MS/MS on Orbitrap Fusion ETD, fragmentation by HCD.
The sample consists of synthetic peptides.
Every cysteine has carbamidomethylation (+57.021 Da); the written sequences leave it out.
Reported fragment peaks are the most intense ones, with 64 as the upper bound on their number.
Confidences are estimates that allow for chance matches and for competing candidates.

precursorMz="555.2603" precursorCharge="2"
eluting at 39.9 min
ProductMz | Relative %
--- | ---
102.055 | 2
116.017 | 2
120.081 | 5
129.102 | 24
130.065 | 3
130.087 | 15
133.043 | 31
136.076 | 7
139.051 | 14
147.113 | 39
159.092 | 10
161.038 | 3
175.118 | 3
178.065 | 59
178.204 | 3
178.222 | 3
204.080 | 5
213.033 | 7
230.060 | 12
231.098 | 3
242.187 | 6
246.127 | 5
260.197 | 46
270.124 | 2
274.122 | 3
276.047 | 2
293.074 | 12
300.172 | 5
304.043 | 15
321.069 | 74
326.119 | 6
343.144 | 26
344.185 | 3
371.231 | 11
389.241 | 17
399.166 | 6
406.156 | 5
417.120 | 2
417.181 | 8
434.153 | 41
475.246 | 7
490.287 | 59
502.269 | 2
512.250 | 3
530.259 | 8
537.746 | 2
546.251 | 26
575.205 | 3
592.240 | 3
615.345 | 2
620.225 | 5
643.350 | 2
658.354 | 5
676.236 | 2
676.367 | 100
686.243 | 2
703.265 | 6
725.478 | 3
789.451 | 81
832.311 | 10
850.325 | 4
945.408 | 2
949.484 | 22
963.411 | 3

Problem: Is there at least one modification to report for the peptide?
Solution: No, there is none to report.

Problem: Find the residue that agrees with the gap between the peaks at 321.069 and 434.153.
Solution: The gap amounts to 113.084; the matching residue is leucine or isoleucine (L/I) at residue mass 113.084.

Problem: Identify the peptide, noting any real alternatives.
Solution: CCLWTELK, probability 0.99

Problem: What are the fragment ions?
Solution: 102.055 = imm. E, 129.102 = y1-18, 130.087 = y1-17, 133.043 = a1, 147.113 = y1, 159.092 = imm. W, 231.098 = int TE, 242.187 = y2-18, 246.127 = int CL-28, 260.197 = y2, 274.122 = int CL, 293.074 = a2, 300.172 = int LW, 321.069 = b2, 344.185 = int TEL, 371.231 = y3-18, 389.241 = y3, 406.156 = a3, 434.153 = b3, 475.246 = y7(2+), 490.287 = y4, 530.259 = int LWTE, 546.251 = prec-18(2+), 658.354 = y5-18, 676.367 = y5, 703.265 = b5-18, 789.451 = y6, 832.311 = b6-18, 850.325 = b6, 949.484 = y7, 963.411 = b7

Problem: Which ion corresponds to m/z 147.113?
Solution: m/z 147.113 is identified as y1, representing the last residue (K), charge 1+.